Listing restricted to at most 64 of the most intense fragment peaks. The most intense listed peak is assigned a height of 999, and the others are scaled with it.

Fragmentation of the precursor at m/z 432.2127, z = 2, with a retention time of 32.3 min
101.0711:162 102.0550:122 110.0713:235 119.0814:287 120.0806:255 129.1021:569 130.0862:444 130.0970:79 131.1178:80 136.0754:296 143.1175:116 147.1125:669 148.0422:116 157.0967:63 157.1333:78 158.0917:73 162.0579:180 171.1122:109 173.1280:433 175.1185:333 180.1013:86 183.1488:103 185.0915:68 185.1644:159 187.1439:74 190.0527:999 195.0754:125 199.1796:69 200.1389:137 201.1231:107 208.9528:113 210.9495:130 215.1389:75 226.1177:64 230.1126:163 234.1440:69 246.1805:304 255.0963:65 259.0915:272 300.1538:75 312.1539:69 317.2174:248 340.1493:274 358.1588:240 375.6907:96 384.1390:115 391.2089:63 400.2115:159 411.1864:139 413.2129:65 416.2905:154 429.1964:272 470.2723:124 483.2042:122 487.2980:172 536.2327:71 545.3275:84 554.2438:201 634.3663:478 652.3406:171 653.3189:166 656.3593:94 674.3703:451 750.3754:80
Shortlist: {"[+42.0106]-M[+15.9949]EEVAVK": "almost certain"}
Mods: acetylation on the N-terminus and oxidation on M1 | Formula: C36H62N8O14S | Calculated mass: 862.4106 Da | Precursor mass error: +0.3 ppm | Backbone bonds with an ion: 5 of 6 | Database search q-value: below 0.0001 | Organism: Drosophila melanogaster | Observed mass: 862.411 Da | Order not shown by the fragments: E3-V4
Assigned peaks: 147.1125 [y1], 246.1805 [y2], 317.2174 [y3], 545.3275 [y5], 674.3703 [y6], 190.0527 [b1], 129.1021 [y1-H2O], 130.0862 [y1-NH3], 656.3593 [y6-H2O], 255.0963 [b2-CH4SO], 384.1390 [b3-CH4SO], 483.2042 [b4-CH4SO], 554.2438 [b5-CH4SO], 162.0579 [a1], 400.2115 [precursor-CH4SO^2], 300.1538 [internal EVA], 340.1493 [internal EEV-H2O], 358.1588 [internal EEV], 429.1964 [internal EEVA], 102.0550 [Imm-E]

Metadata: Organism: Drosophila melanogaster. Proteins were proteolysed with trypsin. Spectra were acquired by HCD fragmentation; the instrument was Q Exactive.